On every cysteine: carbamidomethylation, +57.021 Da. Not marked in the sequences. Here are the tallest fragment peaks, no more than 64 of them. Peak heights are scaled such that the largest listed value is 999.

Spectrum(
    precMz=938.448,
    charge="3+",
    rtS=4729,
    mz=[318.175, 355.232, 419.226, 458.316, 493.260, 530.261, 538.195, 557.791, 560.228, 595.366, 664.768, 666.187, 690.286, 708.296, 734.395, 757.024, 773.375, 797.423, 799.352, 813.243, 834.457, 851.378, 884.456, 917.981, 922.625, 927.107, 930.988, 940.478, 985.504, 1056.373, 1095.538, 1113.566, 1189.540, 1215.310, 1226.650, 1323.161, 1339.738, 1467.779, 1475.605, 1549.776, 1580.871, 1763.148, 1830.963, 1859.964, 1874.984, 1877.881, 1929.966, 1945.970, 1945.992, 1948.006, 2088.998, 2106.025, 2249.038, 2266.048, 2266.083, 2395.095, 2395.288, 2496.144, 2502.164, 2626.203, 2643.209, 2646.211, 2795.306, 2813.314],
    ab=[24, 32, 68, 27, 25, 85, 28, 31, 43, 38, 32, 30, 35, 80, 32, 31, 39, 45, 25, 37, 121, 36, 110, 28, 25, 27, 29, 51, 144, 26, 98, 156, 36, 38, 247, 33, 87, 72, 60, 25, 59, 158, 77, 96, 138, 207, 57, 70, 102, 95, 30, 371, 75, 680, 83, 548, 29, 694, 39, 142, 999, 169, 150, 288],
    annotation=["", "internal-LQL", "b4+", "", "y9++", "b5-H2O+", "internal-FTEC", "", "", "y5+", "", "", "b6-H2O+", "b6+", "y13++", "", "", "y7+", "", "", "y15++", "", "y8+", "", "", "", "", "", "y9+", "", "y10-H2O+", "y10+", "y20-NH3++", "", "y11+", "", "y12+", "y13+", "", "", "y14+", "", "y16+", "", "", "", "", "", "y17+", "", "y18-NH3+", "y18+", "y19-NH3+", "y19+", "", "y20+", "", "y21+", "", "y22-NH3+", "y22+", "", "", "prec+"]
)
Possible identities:
* AVFTECCDYSLQLLQTSSDHVLAR (99%)
Formula: C120H189N33O41S2
Matched intensity: 74%
Cleavages seen: 17 of 23
Measured neutral mass: 2812.322 Da
Residues the ladder does not order: A1-V2, S18-D19, H20-R24

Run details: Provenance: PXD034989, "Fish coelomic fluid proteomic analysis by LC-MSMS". The peptides result from digestion with trypsin. Instrument of acquisition: timsTOF Pro.